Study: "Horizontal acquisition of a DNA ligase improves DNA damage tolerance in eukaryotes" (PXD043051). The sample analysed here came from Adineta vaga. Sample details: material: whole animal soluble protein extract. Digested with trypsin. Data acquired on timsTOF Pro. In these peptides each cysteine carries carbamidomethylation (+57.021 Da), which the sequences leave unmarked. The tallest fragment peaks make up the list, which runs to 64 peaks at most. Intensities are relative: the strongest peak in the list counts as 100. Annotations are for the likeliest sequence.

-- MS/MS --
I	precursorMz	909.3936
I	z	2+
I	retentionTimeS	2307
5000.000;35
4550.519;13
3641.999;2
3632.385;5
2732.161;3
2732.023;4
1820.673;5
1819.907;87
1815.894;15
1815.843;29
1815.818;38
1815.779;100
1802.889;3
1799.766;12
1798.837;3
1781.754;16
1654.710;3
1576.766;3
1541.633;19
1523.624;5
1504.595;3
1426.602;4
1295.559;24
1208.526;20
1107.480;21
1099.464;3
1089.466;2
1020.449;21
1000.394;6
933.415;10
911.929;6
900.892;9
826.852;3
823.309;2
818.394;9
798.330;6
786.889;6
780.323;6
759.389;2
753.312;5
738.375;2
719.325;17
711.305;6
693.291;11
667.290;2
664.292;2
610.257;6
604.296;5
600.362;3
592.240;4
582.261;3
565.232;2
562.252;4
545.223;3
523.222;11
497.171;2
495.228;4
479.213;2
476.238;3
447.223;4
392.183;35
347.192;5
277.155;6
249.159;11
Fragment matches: y3+ +AEK at 347.192, y4+ +E at 476.238, y7+ +IDN at 818.394, y8+ +D at 933.415, y9+ +S at 1020.449, y11+ +ST at 1208.526, y12+ +S at 1295.559, y13+ +M at 1426.602, y14+ +D at 1541.633, y15+ +I at 1654.710, b2+ +YI at 277.155, b3+ +D at 392.183, b4+ +M at 523.222, b5+ +S at 610.257, b7+ +ST at 798.330, b9+ +SD at 1000.394, y14-H2O+ at 1523.624, b5-H2O+ at 592.240, b7-H2O+ at 780.323, a2+ at 249.159, a4+ at 495.228, a5+ at 582.261
Putative peptide: YIDMSSTSDIDNEAEK
ID confidence: fair